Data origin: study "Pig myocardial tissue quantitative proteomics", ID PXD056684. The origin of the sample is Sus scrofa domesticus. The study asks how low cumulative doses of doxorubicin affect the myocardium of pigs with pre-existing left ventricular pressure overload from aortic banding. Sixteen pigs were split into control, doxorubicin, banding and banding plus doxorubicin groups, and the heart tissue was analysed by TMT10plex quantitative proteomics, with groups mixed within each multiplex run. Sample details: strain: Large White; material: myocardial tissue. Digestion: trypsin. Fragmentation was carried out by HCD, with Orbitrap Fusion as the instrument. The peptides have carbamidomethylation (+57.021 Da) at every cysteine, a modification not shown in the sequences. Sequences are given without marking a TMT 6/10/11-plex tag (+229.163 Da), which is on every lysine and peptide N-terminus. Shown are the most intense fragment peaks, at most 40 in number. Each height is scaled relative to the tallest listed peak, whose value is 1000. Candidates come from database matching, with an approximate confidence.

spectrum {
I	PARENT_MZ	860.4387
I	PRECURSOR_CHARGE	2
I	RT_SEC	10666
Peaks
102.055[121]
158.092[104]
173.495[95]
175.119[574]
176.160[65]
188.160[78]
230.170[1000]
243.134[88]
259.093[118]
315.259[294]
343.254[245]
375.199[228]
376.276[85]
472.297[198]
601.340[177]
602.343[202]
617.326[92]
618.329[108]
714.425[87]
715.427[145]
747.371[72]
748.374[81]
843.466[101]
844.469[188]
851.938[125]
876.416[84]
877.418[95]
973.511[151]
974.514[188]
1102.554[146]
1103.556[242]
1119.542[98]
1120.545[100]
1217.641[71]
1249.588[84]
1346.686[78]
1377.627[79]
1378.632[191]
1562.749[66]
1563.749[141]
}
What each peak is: y1 175.119, y7 843.466, y9 1119.542, y11 1377.627, b1 343.254, b2 472.297, b3 601.340, b5 877.418, y1-NH3 158.092, a1 315.259, imm(E) 102.055, cleaved tag 230.170, y9 isotope 1120.545
Candidate sequences:
- IEEEM(+15.99)LALQNER: 0.90
Modifications: oxidation on M5 | Chemical formula: C69[13C]4H123N18[15N]O26S | Monoisotopic mass: 1718.8712 Da | Explained intensity: 49% | Cleavages seen: 5 of 11 | Protein match: non-specific serine/threonine protein kinase (TAOK1, A0A8D0V1S4) | Order not fixed by the main ion series: E4-M5, L6-E11